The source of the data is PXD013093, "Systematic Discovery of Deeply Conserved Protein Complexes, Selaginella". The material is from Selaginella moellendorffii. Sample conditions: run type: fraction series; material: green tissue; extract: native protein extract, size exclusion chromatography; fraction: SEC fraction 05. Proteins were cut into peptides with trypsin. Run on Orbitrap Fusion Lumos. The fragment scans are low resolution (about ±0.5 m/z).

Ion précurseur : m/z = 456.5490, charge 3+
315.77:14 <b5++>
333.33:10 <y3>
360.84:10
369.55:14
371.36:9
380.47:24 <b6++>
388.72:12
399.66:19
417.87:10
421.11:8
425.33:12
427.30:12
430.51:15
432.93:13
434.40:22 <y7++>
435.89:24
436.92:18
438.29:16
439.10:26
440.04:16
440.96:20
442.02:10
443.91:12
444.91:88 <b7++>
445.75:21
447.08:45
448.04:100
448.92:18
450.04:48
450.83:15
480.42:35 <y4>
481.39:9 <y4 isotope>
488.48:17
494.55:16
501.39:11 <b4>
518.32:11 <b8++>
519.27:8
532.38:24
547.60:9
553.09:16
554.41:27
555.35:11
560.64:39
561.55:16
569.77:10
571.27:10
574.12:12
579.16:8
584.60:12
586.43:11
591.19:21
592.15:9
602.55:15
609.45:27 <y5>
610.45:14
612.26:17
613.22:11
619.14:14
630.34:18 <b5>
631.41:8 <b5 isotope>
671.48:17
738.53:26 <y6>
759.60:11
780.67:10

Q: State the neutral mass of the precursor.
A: The calculation (m/z − 1.00728) × 3 returns 1366.625 Da.

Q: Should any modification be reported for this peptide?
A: Negative.

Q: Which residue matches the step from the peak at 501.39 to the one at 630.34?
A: The residue mass of glutamate (E) is 129.04, which matches the gap of 128.95.

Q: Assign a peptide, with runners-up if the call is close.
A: KDQEEEEFSVK [0.99]

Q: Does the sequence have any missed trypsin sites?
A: Missed cleavages: 1; C-terminal to K1.

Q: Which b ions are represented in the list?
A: b4, b5, b6, b7 and b8.

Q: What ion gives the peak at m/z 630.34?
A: Ion b5 is the peak at m/z 630.34: the first 5 residues (KDQEE), charge 1+.

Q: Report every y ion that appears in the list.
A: y3, y4, y5, y6 and y7.